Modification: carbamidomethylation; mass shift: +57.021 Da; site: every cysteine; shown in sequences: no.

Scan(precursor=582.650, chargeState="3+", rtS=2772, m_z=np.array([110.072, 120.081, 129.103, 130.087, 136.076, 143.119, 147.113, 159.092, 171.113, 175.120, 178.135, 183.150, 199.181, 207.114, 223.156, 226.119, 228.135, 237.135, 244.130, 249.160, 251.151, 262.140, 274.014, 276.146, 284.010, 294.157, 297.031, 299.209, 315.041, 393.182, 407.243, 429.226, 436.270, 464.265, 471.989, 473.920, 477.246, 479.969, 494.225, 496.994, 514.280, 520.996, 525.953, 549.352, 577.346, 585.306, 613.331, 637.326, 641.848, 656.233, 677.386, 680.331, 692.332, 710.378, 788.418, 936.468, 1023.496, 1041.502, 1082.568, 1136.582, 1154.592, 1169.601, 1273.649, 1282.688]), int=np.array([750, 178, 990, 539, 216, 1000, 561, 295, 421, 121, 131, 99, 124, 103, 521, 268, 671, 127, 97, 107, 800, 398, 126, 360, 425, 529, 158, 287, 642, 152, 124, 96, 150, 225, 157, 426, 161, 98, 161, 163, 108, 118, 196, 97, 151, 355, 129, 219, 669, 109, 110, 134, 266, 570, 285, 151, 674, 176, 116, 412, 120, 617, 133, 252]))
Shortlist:
1. GLGVHLSFVRSVTMDK: 99%
Modified residues: none | Monoisotopic mass: 1744.9294 Da | Share of listed intensity explained: 62% | Protein's organism: Homo sapiens | Residues whose order the peaks leave open: G1-L2, F8-R10, S11-V12
Ion assignments: 110.07 [imm. H]; 120.08 [imm. F]; 129.10 [y1-H2O+]; 130.09 [y1-NH3+]; 143.12 [a2+]; 147.11 [y1+]; 171.11 [b2+]; 223.16 [int HL-CO]; 228.14 [b3+]; 237.14 [int VH]; 244.13 [y2-H2O+]; 251.15 [int HL]; 262.14 [y2+]; 294.16 [int GVH]; 393.18 [y3+]; 407.24 [int LGVH]; 436.27 [a5+]; 464.27 [b5+]; 494.23 [y4+]; 525.95 [y14+++]; 549.35 [a6+]; 577.35 [b6+]; 585.31 [y10++]; 641.85 [y11++]; 677.39 [b13++]; 680.33 [y6+]; 710.38 [y12++]; 788.42 [y14++]; 1082.57 [y9+]; 1169.60 [y10+]; 1282.69 [y11+]

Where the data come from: Sample organism: Homo sapiens. Cleaved with trypsin. Fragmentation by HCD.